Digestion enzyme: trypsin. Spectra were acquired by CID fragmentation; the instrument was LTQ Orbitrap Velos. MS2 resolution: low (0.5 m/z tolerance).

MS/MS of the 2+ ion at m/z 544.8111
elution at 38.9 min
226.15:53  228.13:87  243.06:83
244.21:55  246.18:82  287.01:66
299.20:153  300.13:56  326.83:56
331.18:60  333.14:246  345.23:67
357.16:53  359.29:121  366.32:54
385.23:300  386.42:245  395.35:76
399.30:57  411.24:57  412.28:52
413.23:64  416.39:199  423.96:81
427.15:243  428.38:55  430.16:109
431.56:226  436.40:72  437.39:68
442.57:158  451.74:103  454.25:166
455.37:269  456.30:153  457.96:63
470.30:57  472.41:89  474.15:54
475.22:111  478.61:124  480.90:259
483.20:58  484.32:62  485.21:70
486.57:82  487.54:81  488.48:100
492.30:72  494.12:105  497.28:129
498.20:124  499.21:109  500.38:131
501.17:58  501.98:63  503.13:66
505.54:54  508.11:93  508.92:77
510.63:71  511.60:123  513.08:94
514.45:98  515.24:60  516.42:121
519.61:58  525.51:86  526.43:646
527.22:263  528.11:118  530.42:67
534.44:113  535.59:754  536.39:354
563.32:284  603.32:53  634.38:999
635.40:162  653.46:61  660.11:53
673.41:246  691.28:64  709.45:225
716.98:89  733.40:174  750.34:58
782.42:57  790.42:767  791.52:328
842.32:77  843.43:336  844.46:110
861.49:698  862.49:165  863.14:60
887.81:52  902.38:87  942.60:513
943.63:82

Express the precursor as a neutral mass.
Applying (m/z − 1.00728) × 2 yields 1087.608 Da.

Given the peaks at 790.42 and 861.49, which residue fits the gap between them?
For a gap of 71.07, the match is alanine (A), with residue mass 71.04.

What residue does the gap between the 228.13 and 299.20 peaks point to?
A residue mass of 71.04, that of alanine (A), matches the observed gap of 71.07.

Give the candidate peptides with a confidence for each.
GAVAGVAM(+15.99)GLVK
ID confidence: 99%

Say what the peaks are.
228.13 is b3; 246.18 is y2; 299.20 is b4; 359.29 is y3; 399.30 is y4-NH3; 416.39 is y4; 455.37 is b6; 480.90 is y10^2; 516.42 is y11^2; 526.43 is b7; 535.59 is precursor-H2O^2; 563.32 is y5; 634.38 is y6; 635.40 is y6+i; 673.41 is b8; 733.40 is y7; 790.42 is y8; 791.52 is y8+i; 843.43 is b10; 861.49 is y9; 862.49 is y9+i; 942.60 is b11; 943.63 is b11+i